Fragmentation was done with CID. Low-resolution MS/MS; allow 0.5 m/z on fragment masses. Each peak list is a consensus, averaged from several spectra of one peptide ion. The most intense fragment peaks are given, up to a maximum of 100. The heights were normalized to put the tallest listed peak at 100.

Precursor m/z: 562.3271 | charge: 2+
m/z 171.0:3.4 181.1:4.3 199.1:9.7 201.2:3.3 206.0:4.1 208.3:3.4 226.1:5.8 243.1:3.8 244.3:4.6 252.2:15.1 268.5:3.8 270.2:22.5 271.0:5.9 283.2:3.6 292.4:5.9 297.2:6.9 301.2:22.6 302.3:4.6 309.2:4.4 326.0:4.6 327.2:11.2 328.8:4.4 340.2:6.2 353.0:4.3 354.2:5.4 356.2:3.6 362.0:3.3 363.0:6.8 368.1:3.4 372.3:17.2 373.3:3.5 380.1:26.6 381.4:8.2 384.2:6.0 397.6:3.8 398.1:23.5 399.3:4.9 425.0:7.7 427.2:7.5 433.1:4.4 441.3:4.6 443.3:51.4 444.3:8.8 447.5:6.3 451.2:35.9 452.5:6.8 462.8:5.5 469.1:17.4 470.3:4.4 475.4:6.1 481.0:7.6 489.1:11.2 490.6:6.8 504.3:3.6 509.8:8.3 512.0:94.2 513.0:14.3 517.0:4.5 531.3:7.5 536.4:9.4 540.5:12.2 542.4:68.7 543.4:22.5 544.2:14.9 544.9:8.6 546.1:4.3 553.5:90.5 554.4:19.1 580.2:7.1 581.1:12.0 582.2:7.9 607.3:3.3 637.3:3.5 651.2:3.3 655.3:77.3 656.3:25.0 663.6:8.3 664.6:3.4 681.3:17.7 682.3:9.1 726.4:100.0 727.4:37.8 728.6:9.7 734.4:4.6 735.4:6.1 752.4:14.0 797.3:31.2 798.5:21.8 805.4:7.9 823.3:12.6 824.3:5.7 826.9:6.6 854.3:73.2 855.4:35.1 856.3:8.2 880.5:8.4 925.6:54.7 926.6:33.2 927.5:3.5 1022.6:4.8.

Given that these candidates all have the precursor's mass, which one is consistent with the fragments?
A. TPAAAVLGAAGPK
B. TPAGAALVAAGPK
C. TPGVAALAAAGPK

Option B, TPAGAALVAAGPK.

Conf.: 0.99
Interpreted peaks:
171.0 a2
181.1 b2-H2O
199.1 b2
226.1 y2-H2O
244.3 y2
252.2 b3-H2O
270.2 b3
283.2 y3-H2O
301.2 y3
309.2 b4-H2O
327.2 b4
354.2 y4-H2O
372.3 y4
373.3 y4 M+1
380.1 b5-H2O
398.1 b5
443.3 y5
444.3 y5 M+1
451.2 b6-H2O
469.1 b6
470.3 b6 M+1
512.0 y12²⁺
542.4 y6
543.4 y6 M+1
553.5 precursor-H2O²⁺
655.3 y7
656.3 y7 M+1
681.3 b8
682.3 b8 M+1
726.4 y8
727.4 y8 M+1
734.4 b9-H2O
752.4 b9
797.3 y9
805.4 b10-H2O
823.3 b10
824.3 b10 M+1
854.3 y10
855.4 y10 M+1
880.5 b11
925.6 y11
926.6 y11 M+1
1022.6 y12